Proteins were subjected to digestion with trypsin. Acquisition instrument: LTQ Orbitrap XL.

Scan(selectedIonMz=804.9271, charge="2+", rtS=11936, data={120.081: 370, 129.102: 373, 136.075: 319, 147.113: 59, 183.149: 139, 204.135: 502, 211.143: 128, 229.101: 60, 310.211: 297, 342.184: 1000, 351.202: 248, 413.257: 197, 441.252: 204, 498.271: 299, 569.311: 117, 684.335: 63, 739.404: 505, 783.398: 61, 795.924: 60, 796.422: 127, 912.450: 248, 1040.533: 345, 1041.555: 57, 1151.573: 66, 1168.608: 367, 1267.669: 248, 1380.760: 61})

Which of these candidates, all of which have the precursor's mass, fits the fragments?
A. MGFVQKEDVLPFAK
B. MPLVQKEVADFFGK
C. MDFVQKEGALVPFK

The answer is B.

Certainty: 99%
Assigned peaks: [(342.184, "b3"), (739.404, "y13 2+"), (204.135, "y2"), (129.102, "y1-H2O"), (120.081, "Imm-F"), (1168.608, "y10"), (1040.533, "y9"), (498.271, "y4"), (310.211, "internal PLV"), (912.450, "y8"), (1267.669, "y11"), (351.202, "y3"), (441.252, "b4"), (413.257, "a4"), (183.149, "internal PL-CO"), (211.143, "internal PL"), (796.422, "prec-NH3 2+"), (569.311, "b5"), (1151.573, "y10-NH3"), (684.335, "y6"), (1380.760, "y12"), (783.398, "y7"), (795.924, "prec-H2O 2+"), (229.101, "b2"), (147.113, "y1")]